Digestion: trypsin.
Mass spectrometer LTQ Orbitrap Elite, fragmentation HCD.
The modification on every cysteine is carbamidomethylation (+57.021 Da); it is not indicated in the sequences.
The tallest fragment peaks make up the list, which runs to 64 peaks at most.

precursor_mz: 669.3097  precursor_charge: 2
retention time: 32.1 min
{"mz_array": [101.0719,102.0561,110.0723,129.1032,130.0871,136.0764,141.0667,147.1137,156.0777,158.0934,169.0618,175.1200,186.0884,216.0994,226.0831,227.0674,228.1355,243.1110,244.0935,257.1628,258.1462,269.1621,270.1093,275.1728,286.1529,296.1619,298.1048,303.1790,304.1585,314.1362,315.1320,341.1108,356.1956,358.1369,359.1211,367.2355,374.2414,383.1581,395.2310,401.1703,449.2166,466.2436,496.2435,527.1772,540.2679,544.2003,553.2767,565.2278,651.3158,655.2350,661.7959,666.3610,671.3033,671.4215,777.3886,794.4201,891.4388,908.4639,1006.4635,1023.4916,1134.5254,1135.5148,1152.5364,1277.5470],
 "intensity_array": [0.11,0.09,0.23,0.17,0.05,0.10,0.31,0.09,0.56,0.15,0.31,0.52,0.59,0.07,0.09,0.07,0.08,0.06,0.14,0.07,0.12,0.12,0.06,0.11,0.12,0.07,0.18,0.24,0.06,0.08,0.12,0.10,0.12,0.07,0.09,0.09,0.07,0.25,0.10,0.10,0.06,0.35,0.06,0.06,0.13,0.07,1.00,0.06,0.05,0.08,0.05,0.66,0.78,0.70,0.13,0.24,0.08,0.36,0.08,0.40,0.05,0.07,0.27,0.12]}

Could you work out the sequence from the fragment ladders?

A precursor at m/z 669.3097 with charge 2+ means a neutral mass of 1336.605 Da.

Beginning at water plus a proton (19.018), read the y ions from the C-terminus:
y1 175.1200: +156.1022 = R
y2 303.1790: +128.0590 = Q
y3 466.2436: +163.0646 = Y
y4 553.2767: +87.0331 = S
y5 666.3610: +113.0843 = L/I
y6 794.4201: +128.0591 = Q
y7 908.4639: +114.0438 = N
y8 1023.4916: +115.0277 = D
y9 1152.5364: +129.0448 = E
Last y ion to MH+: 185.08 = perhaps A + N, or G + Q (order unknown)

b series, N-terminal end first, starting from the mass of a proton (1.007):
b2 186.0884: +185.0811 = perhaps A + N, or G + Q (order unknown)
b3 315.1320: +129.0436 = E
b5 544.2003: +229.0683 = perhaps D + N (order unknown)

These steps get as far as [gap 185.0811]EDNQLSYQR, leaving the gaps open. Each L may be isoleucine.

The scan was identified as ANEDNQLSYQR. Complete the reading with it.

AN weighs 185.080, for the gap of 185.0811.
Its calculated mass is 1336.601 Da, and the precursor gives 1336.605.

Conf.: 0.99
Fragment annotation: y1+ (175.1200) | y2+ (303.1790) | y3+ (466.2436) | y4+ (553.2767) | y5+ (666.3610) | y6+ (794.4201) | y7+ (908.4639) | y8+ (1023.4916) | y9+ (1152.5364) | b2+ (186.0884) | b3+ (315.1320) | b5+ (544.2003) | y2-NH3+ (286.1529) | y3-NH3+ (449.2166) | y6-NH3+ (777.3886) | y7-NH3+ (891.4388) | y8-NH3+ (1006.4635) | y9-H2O+ (1134.5254) | y9-NH3+ (1135.5148) | b2-NH3+ (169.0618) | b3-NH3+ (298.1048) | b5-NH3+ (527.1772) | b6-NH3+ (655.2350) | a2+ (158.0934) | internal NE-CO (216.0994) | internal NE-H2O (226.0831) | internal NQ (243.1110) | internal NE (244.0935) | internal NED-H2O (341.1108) | internal NQL (356.1956) | internal DNQ (358.1369) | internal NED (359.1211) | Q immonium (101.0719) | E immonium (102.0561) | Y immonium (136.0764)